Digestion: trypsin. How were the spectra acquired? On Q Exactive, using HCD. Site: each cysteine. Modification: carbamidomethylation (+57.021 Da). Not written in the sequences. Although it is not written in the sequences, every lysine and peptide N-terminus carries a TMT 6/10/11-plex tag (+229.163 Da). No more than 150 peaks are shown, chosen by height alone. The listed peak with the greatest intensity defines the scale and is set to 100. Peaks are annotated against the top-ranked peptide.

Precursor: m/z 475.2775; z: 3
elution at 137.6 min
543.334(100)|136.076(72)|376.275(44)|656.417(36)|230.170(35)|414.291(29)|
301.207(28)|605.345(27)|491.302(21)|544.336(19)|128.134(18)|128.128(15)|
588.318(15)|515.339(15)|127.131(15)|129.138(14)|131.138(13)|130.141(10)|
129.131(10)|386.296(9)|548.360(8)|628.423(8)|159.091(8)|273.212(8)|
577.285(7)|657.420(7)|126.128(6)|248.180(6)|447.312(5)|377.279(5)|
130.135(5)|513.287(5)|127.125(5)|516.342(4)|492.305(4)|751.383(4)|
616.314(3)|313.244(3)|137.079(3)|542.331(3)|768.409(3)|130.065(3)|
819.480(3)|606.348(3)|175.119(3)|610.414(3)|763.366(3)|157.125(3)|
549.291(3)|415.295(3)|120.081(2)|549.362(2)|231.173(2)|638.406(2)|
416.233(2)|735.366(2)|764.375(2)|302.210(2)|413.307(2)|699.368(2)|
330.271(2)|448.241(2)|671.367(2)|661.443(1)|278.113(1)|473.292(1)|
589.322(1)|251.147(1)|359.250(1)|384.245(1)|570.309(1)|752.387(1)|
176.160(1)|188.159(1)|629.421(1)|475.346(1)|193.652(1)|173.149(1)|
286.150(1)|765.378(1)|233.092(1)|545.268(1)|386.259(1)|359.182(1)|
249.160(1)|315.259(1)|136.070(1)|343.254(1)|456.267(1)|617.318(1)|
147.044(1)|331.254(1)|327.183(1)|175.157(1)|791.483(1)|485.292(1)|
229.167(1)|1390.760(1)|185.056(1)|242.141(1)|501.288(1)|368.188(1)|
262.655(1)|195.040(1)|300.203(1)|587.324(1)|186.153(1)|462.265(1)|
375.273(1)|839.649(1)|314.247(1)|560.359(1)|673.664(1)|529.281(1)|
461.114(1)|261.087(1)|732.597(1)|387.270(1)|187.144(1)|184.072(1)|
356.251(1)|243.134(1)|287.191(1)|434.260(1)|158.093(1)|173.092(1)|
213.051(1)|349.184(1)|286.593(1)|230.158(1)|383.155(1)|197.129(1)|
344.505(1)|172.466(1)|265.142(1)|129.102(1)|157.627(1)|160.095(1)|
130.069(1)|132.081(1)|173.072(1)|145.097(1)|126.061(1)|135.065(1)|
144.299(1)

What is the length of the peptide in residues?
Peptide length = 8 residues.

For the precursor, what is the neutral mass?
Evaluating 3 × (m/z − 1.00728) gives 1422.811 Da.

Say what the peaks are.
y1 +K = 376.28; y2 +D = 491.30; y3 +N = 605.35; y4 +Y = 768.41; b1 +A = 301.21; b2 +I = 414.29; b3 +E = 543.33; b4 +L = 656.42; b5 +Y = 819.48; y1-NH3 = 359.25; y2-H2O = 473.29; y3-NH3 = 588.32; y4-NH3 = 751.38; b4-H2O = 638.41; a1 = 273.21; a2 = 386.30; a3 = 515.34; a4 = 628.42; a5 = 791.48; int(IE) = 243.13; int(YN) = 278.11; immonium Y = 136.08; intact tag = 230.17; reporter = 126.13; reporter = 127.13; reporter = 127.13; reporter = 128.13; reporter = 128.13; reporter = 129.13; reporter = 129.14; reporter = 130.14; reporter = 130.14; reporter = 131.14; immonium Y iso1 = 137.08; intact tag iso1 = 231.17; b1 iso1 = 302.21; y1 iso1 = 377.28; b2 iso1 = 415.30; y2 iso1 = 492.31; a3 iso1 = 516.34; b3 iso1 = 544.34; y3-NH3 iso1 = 589.32; y3 iso1 = 606.35; a4 iso1 = 629.42; b4 iso1 = 657.42; y4-NH3 iso1 = 752.39

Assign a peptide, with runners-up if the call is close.
AIELYNDK - 99%

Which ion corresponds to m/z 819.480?
m/z 819.480 corresponds to b5, i.e. the first 5 residues (AIELY), charge 1+.

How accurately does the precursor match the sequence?
The calculated value is m/z 475.2781, and the resulting error is -1.2 ppm.

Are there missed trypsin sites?
No missed sites.

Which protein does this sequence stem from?
Ubiquitin thioesterase otulin (OTULIN, Q96BN8), residues 240 to 247.